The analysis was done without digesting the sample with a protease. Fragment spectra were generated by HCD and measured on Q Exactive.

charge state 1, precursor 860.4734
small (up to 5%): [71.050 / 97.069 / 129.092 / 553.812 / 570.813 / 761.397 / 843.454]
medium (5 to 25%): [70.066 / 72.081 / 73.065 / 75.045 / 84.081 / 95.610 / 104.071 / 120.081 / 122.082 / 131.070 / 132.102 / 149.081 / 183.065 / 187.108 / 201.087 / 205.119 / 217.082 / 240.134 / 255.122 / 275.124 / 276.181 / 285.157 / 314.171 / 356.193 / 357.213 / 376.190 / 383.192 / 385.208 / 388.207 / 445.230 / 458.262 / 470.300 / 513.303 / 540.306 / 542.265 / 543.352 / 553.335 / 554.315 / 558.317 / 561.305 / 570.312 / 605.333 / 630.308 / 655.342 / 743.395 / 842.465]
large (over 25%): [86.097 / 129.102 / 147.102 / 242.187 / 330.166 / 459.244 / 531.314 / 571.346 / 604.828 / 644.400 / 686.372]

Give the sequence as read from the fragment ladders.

A neutral mass of 859.466 Da follows from the precursor at m/z 860.4734 with charge 1+.

b ladder as read from the N-terminus, with a proton (1.007) as the base:
b2 217.082: +216.075 = a gap (could be C + L/I, or D + T, or E + S, in either order)
b3 330.166: +113.084 = L/I
b4 458.262: +128.096 = K
b5 571.346: +113.084 = L/I
b6 686.372: +115.026 = D
b7 743.395: +57.023 = G
MH+ less water exceeds the last b ion by 99.07, corresponding to V

Combined: [216.075]LKLDGV. These steps give only the mass of each gap. Any L could be I.

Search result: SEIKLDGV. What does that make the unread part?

216.075 Da is SE, whose residues add up to 216.075.
Total: 859.465 Da calculated, 859.466 Da from the precursor.

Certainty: near certain, 99%
Annotation: 571.346 b5, 686.372 b6, 531.314 y5, 86.097 immonium L/I, 330.166 b3, 644.400 y6, 84.081 immonium K-NH3, 458.262 b4, 553.335 b5-H2O, 743.395 b7, 217.082 b2, 72.081 immonium V, 842.465 precursor-H2O, 470.300 internal-IKLD, 513.303 y5-H2O, 357.213 internal-KLD, 554.315 b5-NH3, 543.352 a5, 385.208 y4-H2O, 843.454 precursor-NH3